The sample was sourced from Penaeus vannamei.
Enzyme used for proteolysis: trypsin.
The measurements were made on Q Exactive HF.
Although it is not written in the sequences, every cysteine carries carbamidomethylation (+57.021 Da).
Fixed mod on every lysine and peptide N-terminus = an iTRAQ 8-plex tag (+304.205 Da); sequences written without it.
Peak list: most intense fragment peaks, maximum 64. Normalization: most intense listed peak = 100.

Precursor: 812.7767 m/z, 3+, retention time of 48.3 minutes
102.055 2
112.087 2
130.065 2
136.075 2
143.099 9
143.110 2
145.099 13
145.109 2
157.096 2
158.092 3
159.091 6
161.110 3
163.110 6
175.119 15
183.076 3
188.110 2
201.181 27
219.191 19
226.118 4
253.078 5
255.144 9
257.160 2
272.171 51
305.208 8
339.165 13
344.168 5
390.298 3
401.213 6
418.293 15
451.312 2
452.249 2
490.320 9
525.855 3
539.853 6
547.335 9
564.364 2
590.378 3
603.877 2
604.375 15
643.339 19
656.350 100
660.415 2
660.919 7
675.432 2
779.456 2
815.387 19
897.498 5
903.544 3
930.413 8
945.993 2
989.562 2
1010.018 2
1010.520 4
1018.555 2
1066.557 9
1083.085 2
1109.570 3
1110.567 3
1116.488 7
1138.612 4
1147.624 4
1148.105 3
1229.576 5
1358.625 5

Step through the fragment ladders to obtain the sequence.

The neutral mass calculated from the precursor m/z 812.7767 and charge 3+ is 2435.308 Da.

Take water plus a proton (19.018) as the start and read the y series from the C-terminus:
y1 175.119: +156.101 = R
y2 272.171: +97.052 = P
y3 401.213: +129.042 = E
y5 643.339: +242.126 = a gap that could be E + L/I
y7 815.387: +172.048 = a gap that could be D + G
y8 930.413: +115.026 = D
y9 1116.488: +186.075 = W
y10 1229.576: +113.088 = L/I
y11 1358.625: +129.049 = E
Delta mass, final y ion to intact peptide (MH+): 1077.69 = residues not identified by this step

The b-ion series, read from the N-terminus, with a start of 1.007 (one proton):
b1 418.293: +417.286 = L/I with the terminal +304.21
b2 547.335: +129.042 = E

Between the cleavages of b 547.335 and y 1358.625, by the precursor mass: 531.36 = a gap that could be K(+304.21) + V

From these steps alone: LE[gap 531.36]ELWD[gap 172.048][gap 242.126]EPR. L is written for L/I.

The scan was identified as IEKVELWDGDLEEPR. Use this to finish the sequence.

K(itraq8)V accounts for the 531.36 gap (calc. 531.369).
GD accounts for the 172.048 gap (calc. 172.048).
LE accounts for the 242.126 gap (calc. 242.127).
The peptide's calculated mass is 2435.316 Da.

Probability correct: 99%
Assigned peaks: {"y1": 175.119, "y2": 272.171, "y3": 401.213, "y5": 643.339, "y7": 815.387, "y8": 930.413, "y9": 1116.488, "y10": 1229.576, "y11": 1358.625, "y14(2+)": 1010.018, "b1": 418.293, "b2": 547.335, "b3(2+)": 490.320, "b4(2+)": 539.853, "b5(2+)": 604.375, "b6(2+)": 660.919, "b10(2+)": 897.498, "b12(2+)": 1018.555, "b13(2+)": 1083.085, "y1-NH3": 158.092, "y2-NH3": 255.144, "a1": 390.298, "imm E": 102.055, "imm R-NH3": 112.087, "imm W": 159.091, "y14(2+) 13C": 1010.520}